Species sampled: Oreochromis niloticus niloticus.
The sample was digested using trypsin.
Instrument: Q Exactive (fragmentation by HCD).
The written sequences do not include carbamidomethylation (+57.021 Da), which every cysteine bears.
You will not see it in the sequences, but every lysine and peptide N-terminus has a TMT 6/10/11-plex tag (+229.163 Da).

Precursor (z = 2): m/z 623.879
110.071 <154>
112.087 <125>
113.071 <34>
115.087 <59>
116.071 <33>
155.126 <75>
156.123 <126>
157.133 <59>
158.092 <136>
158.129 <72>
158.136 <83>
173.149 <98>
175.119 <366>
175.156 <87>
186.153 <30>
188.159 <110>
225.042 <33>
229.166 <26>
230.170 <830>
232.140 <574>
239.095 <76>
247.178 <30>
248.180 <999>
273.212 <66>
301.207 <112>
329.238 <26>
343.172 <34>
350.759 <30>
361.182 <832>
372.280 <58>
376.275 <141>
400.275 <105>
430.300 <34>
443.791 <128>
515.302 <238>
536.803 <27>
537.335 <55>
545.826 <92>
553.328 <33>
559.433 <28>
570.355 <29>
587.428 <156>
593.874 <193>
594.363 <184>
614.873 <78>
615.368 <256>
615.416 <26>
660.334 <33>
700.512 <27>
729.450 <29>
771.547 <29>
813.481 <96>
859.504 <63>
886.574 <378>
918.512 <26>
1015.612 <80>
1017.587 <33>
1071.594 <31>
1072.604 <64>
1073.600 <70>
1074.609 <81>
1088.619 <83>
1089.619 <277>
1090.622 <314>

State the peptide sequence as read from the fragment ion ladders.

The precursor m/z of 623.879 at charge 2+ translates to a neutral mass of 1245.743 Da.

y-ion ladder, read starting at the C-terminus, from H2O plus a proton (19.018):
y1 175.119: +156.101 = R
y2 232.140: +57.021 = G
y3 361.182: +129.042 = E
y(n) 660.334: +299.152 = possibly L/I + W (order not shown)
MH+ - last y ion: 586.42 = K(+229.16) with the terminal +229.16

Starting from a proton (1.007), the b series reads from the N-terminus:
b1 587.428: +586.421 = K(+229.16) with the terminal +229.16
b2 700.512: +113.084 = L/I
b3 771.547: +71.035 = A
b4 886.574: +115.027 = D
b5 1015.612: +129.038 = E
Last b ion to MH+ minus water: 213.13 = possibly G + R, or N + V (order not shown)

The sequence assigned to this spectrum is KLADEGR, and its computed mass is 1245.745 Da. The steps do not tell L from I, so the letters chosen there are not shown by the ladders.

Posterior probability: 95%
Peak assignments:
112.087 → immonium R-NH3
158.092 → y1-NH3+
175.119 → y1+
230.170 → intact tag
232.140 → y2+
343.172 → y3-H2O+
361.182 → y3+
443.791 → b4++
559.433 → a1+
587.428 → b1+
614.873 → p-H2O++
615.368 → p-NH3++
660.334 → y6+
700.512 → b2+
771.547 → b3+
886.574 → b4+
1015.612 → b5+